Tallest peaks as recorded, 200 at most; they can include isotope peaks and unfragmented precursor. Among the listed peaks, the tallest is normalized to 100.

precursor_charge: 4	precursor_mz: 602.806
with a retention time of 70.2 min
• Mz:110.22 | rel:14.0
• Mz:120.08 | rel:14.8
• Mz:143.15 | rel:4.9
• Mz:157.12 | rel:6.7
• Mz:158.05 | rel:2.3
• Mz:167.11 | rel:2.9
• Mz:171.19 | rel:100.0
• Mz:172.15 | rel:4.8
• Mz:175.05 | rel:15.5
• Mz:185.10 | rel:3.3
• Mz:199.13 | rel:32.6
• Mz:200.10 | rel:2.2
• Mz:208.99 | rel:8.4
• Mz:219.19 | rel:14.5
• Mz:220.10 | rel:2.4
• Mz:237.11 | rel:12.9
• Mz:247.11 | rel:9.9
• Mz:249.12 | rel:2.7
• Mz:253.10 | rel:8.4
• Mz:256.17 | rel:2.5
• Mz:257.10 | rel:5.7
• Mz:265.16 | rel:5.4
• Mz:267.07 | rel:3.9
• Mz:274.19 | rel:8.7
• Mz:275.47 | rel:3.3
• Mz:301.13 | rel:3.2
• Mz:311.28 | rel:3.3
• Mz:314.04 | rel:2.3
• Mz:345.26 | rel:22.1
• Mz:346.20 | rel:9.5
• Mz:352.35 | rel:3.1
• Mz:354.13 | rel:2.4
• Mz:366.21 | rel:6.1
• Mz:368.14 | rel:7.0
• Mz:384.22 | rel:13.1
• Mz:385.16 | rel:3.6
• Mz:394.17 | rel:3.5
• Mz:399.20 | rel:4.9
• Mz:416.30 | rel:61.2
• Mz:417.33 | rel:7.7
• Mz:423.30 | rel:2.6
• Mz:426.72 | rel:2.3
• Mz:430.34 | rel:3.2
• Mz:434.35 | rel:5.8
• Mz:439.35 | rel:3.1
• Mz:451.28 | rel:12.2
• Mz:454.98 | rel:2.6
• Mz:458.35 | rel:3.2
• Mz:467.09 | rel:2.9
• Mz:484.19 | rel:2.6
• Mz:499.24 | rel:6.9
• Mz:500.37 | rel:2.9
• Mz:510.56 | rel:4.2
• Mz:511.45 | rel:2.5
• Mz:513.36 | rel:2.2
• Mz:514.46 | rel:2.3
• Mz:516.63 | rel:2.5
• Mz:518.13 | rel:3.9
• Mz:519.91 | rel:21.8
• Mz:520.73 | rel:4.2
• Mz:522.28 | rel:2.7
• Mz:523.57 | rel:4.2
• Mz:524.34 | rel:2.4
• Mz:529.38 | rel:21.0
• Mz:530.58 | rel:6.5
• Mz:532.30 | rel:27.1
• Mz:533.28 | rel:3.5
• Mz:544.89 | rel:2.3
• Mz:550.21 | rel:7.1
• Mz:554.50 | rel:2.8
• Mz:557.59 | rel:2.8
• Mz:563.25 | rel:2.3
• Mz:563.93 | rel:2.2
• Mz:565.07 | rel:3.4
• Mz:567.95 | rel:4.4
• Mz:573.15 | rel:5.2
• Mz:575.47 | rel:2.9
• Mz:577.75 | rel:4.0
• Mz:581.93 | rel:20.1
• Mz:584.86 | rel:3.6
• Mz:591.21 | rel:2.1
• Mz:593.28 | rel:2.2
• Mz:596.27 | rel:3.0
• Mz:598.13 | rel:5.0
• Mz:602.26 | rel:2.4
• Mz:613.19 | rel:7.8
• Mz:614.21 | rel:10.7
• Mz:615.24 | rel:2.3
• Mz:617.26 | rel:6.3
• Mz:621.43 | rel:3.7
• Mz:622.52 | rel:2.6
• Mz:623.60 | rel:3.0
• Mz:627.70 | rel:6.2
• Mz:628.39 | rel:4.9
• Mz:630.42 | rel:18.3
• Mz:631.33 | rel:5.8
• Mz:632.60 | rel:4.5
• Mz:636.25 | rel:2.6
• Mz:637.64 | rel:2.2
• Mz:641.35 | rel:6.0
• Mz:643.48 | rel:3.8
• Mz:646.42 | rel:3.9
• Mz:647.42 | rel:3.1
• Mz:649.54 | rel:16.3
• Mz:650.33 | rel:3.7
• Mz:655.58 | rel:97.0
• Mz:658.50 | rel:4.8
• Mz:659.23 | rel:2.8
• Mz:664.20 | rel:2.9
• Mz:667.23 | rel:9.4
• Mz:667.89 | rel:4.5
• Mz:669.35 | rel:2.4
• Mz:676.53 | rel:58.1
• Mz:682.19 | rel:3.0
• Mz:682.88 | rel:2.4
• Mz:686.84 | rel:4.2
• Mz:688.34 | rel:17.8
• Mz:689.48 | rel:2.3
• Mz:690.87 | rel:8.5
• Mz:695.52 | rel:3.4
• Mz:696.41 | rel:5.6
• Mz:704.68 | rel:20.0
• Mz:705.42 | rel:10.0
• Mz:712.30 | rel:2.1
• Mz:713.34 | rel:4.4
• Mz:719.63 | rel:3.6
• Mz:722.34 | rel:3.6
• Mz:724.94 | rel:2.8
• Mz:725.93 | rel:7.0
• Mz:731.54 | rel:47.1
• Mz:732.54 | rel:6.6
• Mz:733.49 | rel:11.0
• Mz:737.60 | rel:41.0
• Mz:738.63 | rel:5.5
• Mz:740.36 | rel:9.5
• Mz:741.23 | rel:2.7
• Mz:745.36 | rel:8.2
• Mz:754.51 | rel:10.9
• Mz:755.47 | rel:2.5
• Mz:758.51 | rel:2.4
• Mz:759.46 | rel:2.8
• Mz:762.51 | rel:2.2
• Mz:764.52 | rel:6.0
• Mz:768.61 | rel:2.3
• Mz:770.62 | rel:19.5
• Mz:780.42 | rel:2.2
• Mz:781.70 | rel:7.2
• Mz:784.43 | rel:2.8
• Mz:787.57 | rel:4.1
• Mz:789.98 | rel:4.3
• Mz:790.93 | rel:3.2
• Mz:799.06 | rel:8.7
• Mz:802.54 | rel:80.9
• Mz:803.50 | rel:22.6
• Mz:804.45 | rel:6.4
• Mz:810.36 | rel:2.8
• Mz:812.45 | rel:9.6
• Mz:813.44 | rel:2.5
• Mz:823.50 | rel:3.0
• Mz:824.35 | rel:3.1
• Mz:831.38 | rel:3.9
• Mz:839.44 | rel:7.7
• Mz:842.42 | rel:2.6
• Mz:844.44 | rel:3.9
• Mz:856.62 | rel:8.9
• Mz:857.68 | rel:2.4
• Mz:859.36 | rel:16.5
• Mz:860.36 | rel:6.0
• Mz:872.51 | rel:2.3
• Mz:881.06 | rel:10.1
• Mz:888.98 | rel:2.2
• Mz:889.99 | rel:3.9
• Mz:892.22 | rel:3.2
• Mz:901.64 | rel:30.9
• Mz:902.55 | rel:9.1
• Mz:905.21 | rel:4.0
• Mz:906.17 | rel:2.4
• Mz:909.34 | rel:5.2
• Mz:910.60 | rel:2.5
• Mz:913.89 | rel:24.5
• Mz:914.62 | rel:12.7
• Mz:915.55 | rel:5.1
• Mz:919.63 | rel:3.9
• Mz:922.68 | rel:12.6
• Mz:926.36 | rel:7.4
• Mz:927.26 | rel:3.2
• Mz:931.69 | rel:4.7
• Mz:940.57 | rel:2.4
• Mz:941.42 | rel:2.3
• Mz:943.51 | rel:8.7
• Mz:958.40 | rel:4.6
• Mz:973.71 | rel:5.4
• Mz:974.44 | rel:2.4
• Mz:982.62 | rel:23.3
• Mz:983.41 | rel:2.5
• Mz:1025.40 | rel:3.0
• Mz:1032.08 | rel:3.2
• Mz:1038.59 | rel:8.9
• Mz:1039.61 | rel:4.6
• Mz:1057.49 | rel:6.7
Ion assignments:
175.05,y1
274.19,y2
345.26,y3
416.30,y4
529.38,y5
630.42,y6
731.54,y7
802.54,y8
901.64,y9
451.28,y9²⁺
1038.59,y10
519.91,y10²⁺
799.06,y15²⁺
856.62,y16²⁺
913.89,y17²⁺
982.62,y18²⁺
655.58,y18³⁺
737.60,y20³⁺
770.62,y21³⁺
199.13,b2
812.45,b7
754.51,b13²⁺
881.06,b16-H2O²⁺
171.19,a2
745.36,b13-H2O²⁺ or b21³⁺
110.22,imm(H)
120.08,imm(F)
631.33,y6 13C
732.54,y7 13C
803.50,y8 13C
813.44,b7 13C
902.55,y9 13C
1039.61,y10 13C
Sequence: VVFVHDDM(+15.99)NPAEHVATTLAAVR (80%); VVFVHDDMNP(+15.99)AEHVATTLAAVR (15%)
Neutral mass: 2407.195 Da

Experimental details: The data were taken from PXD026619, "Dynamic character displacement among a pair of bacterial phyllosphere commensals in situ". The study's record names Rhizobium sp. Leaf68 and Sphingomonas sp. Leaf257. Proteolysis: trypsin. Spectra were recorded on Orbitrap Fusion using HCD fragmentation. Fragment tolerance: 0.5 m/z.